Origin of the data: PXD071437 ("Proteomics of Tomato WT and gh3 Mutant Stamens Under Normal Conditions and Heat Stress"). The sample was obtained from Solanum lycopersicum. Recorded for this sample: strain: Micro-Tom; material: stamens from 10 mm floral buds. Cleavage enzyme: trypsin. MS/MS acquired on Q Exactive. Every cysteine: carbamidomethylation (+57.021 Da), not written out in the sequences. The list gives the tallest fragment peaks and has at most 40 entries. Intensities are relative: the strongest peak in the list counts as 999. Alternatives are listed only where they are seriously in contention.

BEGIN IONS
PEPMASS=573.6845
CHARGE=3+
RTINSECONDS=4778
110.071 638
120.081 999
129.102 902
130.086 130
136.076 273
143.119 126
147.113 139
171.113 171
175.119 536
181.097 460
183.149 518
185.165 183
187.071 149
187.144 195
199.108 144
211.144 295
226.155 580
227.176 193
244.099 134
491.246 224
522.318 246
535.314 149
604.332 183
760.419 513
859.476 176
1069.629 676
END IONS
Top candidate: LPTLPKPLVGVISQEK
Probability correct: 90%
Modified residues: none | Chemical formula: C80H139N19O22 | Calculated mass: 1718.0342 Da | Precursor error: -1.5 ppm | Intensity explained: 44% | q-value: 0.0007 | From protein: CAAX prenyl protease (LOC101247858, A0A3Q7EM04) | Position in protein: 33-48 | Protein's organism: Solanum lycopersicum | Observed mass: 1718.032 Da | Residues whose order the peaks leave open: L1-P2, T3-K6, P7-L8, G10-V11, S13-E15
Fragment matches: 129.102 [y1-H2O], 1069.629 [y10], 183.149 [a2], 760.419 [y7], 211.144 [b2], 491.246 [y4], 604.332 [y5], 859.476 [y8], 535.314 [y10^2], 147.113 [y1], 130.086 [y1-NH3]